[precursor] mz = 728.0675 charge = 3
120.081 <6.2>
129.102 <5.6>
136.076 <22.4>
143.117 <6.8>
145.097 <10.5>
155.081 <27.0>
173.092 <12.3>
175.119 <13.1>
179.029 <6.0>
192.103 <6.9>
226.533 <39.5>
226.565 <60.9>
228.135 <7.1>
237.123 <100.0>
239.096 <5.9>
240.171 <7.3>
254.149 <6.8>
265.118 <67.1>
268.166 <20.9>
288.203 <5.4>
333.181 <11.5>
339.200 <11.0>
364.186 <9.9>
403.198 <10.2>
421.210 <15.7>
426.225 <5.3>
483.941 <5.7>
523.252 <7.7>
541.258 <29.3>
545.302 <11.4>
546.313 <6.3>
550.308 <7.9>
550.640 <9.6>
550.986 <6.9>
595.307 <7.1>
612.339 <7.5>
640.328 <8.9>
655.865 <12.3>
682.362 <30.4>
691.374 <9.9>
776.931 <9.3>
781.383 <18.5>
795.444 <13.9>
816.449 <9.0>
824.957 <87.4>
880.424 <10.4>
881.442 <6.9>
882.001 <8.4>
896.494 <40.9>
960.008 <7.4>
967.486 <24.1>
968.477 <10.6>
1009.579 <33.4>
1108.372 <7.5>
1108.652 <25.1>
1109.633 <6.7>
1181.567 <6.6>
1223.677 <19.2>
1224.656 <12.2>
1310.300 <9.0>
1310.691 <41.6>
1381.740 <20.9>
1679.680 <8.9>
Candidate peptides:
1) TYVGLPGLASDVLTLHEQLR, probability 99%
Modifications: none; Monoisotopic mass: 2181.1794 Da; Matched intensity: 64%; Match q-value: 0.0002; Neutral mass: 2181.181 Da
Explained peaks: 237.123 -> a2, 824.957 -> y15++, 265.118 -> b2, 1310.691 -> y11, 896.494 -> y7, 1009.579 -> y8, 682.362 -> y5, 541.258 -> internal PGLASD, 155.081 -> internal PG, 1108.652 -> y9, 136.076 -> Imm-Y, 268.166 -> internal GLP, 1381.740 -> y12, 1223.677 -> y10, 421.210 -> b4, 795.444 -> y6, 175.119 -> y1, 655.865 -> y11++, 545.302 -> y4, 339.200 -> internal PGLA, 403.198 -> b4-H2O, 691.374 -> y12++, 364.186 -> b3, 816.449 -> y15-NH3++, 612.339 -> y10++, 546.313 -> y9-NH3++, 288.203 -> y2

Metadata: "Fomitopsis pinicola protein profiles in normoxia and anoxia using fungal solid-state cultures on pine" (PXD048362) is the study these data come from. Taxon: Fomitopsis pinicola. The proteins were cleaved with trypsin. Instrument | Orbitrap Exploris 480.